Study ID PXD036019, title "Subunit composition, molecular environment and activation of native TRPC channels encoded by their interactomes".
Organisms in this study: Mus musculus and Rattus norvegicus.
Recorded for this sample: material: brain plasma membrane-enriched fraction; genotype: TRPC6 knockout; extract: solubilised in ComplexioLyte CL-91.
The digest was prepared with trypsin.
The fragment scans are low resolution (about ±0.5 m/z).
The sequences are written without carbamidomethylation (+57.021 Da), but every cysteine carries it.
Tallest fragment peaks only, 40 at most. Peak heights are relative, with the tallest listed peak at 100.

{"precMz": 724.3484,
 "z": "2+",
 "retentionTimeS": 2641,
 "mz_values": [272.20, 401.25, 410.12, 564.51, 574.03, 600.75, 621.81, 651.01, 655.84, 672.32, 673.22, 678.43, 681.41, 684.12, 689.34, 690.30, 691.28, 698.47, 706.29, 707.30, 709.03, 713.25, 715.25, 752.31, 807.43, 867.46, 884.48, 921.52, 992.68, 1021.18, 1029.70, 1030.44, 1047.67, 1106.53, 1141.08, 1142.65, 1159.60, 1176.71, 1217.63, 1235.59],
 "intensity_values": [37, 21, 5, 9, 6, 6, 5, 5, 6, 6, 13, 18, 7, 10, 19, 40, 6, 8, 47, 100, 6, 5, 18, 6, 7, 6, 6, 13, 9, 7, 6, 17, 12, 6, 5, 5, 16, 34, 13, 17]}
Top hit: VIT(fo)NANENYEPR
Estimated confidence: 75%
Other contenders: (fo)-VITNANENYEPR - 15%
Labelled peaks, taking the likeliest candidate: 272.20 -> y2 | 401.25 -> y3 | 564.51 -> y4 | 678.43 -> y5 | 807.43 -> y6 | 921.52 -> y7 | 992.68 -> y8 | 1106.53 -> y9 | 1235.59 -> y10 | 884.48 -> b8 | 1047.67 -> b9 | 1176.71 -> b10 | 1217.63 -> y10-H2O | 752.31 -> b7-H2O | 867.46 -> b8-NH3 | 1029.70 -> b9-H2O | 1030.44 -> b9-NH3 | 1159.60 -> b10-NH3 | 715.25 -> p-H2O^2+